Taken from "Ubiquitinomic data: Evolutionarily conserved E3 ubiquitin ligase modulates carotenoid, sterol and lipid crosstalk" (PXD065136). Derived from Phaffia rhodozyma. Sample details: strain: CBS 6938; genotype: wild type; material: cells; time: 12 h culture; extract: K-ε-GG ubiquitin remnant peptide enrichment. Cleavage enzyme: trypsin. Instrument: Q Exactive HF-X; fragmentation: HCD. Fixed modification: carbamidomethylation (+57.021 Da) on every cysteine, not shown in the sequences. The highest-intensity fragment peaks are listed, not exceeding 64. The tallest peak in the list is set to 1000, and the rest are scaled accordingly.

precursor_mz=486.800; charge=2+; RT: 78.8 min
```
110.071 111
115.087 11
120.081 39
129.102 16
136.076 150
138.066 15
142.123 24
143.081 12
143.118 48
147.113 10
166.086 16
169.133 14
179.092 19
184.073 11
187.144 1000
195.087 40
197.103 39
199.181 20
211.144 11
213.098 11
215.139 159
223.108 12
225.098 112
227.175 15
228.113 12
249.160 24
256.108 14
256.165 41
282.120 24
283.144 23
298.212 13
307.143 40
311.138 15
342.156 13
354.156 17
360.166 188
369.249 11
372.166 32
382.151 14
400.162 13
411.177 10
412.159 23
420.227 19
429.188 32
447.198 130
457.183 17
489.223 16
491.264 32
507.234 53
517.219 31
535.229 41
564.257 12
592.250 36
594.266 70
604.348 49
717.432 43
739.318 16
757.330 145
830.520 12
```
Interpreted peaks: [(147.113, "y1 +K"), (307.143, "y2 +C"), (420.227, "y3 +L"), (491.264, "y4 +A"), (604.348, "y5 +L"), (717.432, "y6 +L"), (830.520, "y7 +I"), (143.081, "b2 +AA"), (256.165, "b3 +I"), (369.249, "b4 +L"), (129.102, "y1-H2O"), (115.087, "a2")]
Sequence: AAILLALCK (0.90)
PTMs: only the fixed ones
Theoretical neutral mass: 971.5838 Da
Intensity explained: 9%
Cleavages seen: 7 of 8
Source protein: RNA helicase (A0A0F7SUQ9)
Position in protein: 536-544
Species: Phaffia rhodozyma
Neutral mass: 971.585 Da